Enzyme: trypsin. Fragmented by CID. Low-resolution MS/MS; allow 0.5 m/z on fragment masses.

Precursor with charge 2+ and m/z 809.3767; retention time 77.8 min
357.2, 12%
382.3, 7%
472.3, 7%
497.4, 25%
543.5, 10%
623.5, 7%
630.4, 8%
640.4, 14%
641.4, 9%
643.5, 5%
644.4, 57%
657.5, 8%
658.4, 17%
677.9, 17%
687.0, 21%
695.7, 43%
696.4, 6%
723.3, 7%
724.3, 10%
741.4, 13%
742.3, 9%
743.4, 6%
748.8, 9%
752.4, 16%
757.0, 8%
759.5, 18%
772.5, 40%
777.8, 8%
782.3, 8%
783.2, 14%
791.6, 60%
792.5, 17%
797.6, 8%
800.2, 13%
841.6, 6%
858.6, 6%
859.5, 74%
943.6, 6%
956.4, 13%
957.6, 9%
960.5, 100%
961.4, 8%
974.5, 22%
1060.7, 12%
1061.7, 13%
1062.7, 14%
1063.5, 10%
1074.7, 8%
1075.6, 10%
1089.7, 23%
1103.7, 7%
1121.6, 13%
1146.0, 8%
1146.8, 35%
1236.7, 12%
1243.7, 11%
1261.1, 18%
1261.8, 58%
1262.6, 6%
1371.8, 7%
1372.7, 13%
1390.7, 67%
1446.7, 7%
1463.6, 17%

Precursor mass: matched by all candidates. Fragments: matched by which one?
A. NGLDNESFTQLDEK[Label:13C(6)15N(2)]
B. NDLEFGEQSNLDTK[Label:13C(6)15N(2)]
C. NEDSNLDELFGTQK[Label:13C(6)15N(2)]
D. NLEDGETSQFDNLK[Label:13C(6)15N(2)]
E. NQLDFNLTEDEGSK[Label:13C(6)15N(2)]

Choice D, NLEDGETSQFDNLK[Label:13C(6)15N(2)].

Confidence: 99%
Peak identities: 960.5 is y8, 859.5 is y7, 1390.7 is y12, 1261.8 is y11, 644.4 is y5, 695.7 is y12²⁺, 772.5 is y6, 1146.8 is y10, 497.4 is y4, 1089.7 is y9, 974.5 is b9, 687.0 is y12-H2O²⁺, 759.5 is b7, 658.4 is b6, 752.4 is y13²⁺, 640.4 is b6-H2O, 1121.6 is b10, 741.4 is b7-H2O, 1372.7 is y12-H2O, 1236.7 is b11, 357.2 is b3, 1243.7 is y11-H2O, 630.4 is a6, 961.4 is y8 isotope, 1446.7 is b13-NH3, 1103.7 is b10-H2O, 382.3 is y3, 472.3 is b4, 1262.6 is y11 isotope, 841.6 is y7-H2O, 943.6 is y8-NH3